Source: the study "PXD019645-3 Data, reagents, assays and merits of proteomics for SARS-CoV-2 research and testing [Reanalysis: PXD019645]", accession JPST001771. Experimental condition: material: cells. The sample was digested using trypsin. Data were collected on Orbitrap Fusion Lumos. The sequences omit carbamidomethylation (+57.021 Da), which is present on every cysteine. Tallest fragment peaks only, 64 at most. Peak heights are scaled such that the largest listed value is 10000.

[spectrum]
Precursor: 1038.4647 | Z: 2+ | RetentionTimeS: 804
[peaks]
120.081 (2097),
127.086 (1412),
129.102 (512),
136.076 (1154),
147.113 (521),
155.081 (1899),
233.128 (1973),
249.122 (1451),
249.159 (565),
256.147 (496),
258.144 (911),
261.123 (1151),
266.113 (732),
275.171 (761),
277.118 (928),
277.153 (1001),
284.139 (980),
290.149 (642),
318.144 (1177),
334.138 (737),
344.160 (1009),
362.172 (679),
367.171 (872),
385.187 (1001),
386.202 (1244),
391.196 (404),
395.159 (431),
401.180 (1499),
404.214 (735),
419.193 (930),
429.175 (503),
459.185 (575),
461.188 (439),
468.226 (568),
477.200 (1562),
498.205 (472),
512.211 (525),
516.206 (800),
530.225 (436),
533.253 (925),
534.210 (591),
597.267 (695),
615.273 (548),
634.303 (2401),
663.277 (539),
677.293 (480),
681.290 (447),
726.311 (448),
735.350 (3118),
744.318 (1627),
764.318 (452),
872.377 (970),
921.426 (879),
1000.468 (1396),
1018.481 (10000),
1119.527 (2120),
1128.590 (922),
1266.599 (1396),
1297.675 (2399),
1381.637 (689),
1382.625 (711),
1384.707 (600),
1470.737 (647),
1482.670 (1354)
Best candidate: FEGPYTDFTPWTTEEQK
Reliability: 99%
Modified residues: none | Molecular formula: C96H130N20O32 | Theoretical neutral mass: 2074.9160 Da | Precursor mass error: -0.6 ppm | Backbone bonds with an ion: 13 of 16 | Neutral mass: 2074.915 Da
Matched peaks: 1018.48 [y8], 735.35 [y6], 634.30 [y5], 1119.53 [y9], 120.08 [imm F], 233.13 [int PY-CO], 155.08 [int GP], 744.32 [int PWTTEE], 477.20 [int PYTD], 249.12 [a2], 127.09 [int GP-CO], 1000.47 [y8-H2O], 1266.60 [y10], 1482.67 [y12], 386.20 [y3-H2O], 318.14 [int GPY], 136.08 [imm Y], 261.12 [int PY], 344.16 [int PYT-H2O], 385.19 [int TPW], 284.14 [int PW], 419.19 [int GPYT], 277.12 [b2], 533.25 [y4], 258.14 [y2-NH3], 921.43 [y7], 275.17 [y2], 334.14 [b3], 404.21 [y3], 362.17 [int PYT], 615.27 [int PWTTE], 147.11 [y1], 129.10 [y1-H2O], 677.29 [b6-H2O], 461.19 [int TTEE]